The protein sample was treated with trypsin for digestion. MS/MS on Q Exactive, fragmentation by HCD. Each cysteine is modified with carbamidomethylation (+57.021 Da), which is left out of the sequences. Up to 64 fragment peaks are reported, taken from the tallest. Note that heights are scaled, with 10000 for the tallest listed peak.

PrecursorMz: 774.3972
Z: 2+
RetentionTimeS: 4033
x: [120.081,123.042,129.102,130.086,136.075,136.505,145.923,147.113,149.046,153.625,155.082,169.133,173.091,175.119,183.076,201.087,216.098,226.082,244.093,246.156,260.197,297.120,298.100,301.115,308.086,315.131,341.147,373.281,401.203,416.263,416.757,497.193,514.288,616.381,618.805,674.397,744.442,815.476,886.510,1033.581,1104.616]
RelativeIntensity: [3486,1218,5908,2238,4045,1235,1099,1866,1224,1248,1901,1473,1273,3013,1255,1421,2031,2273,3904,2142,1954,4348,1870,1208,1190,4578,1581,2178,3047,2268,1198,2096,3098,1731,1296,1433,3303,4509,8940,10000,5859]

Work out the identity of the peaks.
175.12 [y1+], 246.16 [y2+], 416.26 [y4+], 616.38 [y6+], 744.44 [y7+], 815.48 [y8+], 886.51 [y9+], 1033.58 [y10+], 1104.62 [y11+], 201.09 [b2+], 315.13 [b3+], 183.08 [b2-H2O+], 297.12 [b3-H2O+], 173.09 [a2+], 216.10 [int QS], 226.08 [int NE-H2O], 244.09 [int NE], 120.08 [imm(F)]

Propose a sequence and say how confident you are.
EANEAFAAQSIAVAR 0.99

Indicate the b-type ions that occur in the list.
b2 and b3.

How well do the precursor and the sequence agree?
From the calculated m/z, 774.3943, an error of +3.8 ppm follows.

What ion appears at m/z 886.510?
m/z 886.510: y9+, the last 9 residues (AAQSIAVAR), charge 1+.

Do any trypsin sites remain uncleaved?
No missed sites.